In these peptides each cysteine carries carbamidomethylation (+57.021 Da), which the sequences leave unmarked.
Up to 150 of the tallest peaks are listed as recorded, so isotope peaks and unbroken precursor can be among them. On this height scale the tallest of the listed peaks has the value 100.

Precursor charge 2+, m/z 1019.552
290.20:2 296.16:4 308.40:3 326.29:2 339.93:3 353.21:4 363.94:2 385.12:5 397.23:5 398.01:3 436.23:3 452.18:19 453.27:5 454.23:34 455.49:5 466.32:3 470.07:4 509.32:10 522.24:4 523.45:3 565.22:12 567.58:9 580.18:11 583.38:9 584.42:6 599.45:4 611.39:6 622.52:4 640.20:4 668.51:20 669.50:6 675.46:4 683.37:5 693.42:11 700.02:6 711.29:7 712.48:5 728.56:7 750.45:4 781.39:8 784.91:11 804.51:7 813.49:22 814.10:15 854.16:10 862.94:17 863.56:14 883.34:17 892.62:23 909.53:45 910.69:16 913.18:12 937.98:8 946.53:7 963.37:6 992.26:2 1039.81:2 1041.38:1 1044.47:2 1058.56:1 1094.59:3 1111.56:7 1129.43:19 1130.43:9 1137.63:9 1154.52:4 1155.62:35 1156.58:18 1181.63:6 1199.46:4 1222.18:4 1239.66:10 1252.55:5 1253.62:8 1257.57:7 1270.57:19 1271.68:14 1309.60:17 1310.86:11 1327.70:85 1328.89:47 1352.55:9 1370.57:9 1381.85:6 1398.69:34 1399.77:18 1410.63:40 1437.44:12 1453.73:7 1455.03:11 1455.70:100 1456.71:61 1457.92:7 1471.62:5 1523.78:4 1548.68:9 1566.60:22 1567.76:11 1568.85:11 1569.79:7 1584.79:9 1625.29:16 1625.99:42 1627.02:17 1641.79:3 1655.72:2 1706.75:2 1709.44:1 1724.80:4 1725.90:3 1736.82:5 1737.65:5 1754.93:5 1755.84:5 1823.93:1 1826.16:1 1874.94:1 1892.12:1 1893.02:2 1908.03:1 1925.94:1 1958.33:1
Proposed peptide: ITVVGLGAGDMDQLTIGIHK (confidence 99%)
Modified residues: none | Intensity explained: 69% | Cleavages seen: 16 of 19 | Protein's organism: Bacillus subtilis | Measured neutral mass: 2037.089 Da
Fragment assignments:
b3-H2O+	296.16
y3+	397.23
y4-H2O+	436.23
b5-H2O+	452.18
y4+	454.23
b6+	583.38
b7-H2O+	622.52
y6+	668.51
y6+ 13C	669.50
a8+	683.37
b8-H2O+	693.42
y13++	700.02
b8+	711.29
y14++	728.56
b9-H2O+	750.45
y7+	781.39
y15++	784.91
y16++	813.49
y17-H2O++	854.16
y17++	862.94
b10+	883.34
y8+	909.53
y8+ 13C	910.69
b12-H2O+	1111.56
b12+	1129.43
b12+ 13C	1130.43
y10-H2O+	1137.63
y10+	1155.62
y10+ 13C	1156.58
b13-H2O+	1239.66
y11-H2O+	1252.55
y11-NH3+	1253.62
b13+	1257.57
y11+	1270.57
y11+ 13C	1271.68
y12-H2O+	1309.60
y12+	1327.70
y12+ 13C	1328.89
b14+	1370.57
y13+	1398.69
y13+ 13C	1399.77
b15-H2O+	1453.73
y14+	1455.70
y14+ 13C	1456.71
b15+	1471.62
b16+	1584.79
y16+	1625.99
y16+ 13C	1627.02
b17+	1641.79
y17+	1724.80
y17+ 13C	1725.90
b18-H2O+	1736.82
b18-H2O+ 13C	1737.65
b18+	1754.93
b18+ 13C	1755.84
y18+	1823.93
b19-NH3+	1874.94

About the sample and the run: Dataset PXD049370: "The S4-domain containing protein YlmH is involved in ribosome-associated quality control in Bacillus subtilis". The material is from Bacillus subtilis subsp. subtilis str. 168. Recorded for this sample: strain: 168; material: cells; medium: LB; extract: anti-FLAG affinity pull-down, in-gel tryptic digest. Enzyme: trypsin. Which instrument? Q Exactive Plus. Fragments were measured at unit resolution, so match them within 0.5 m/z.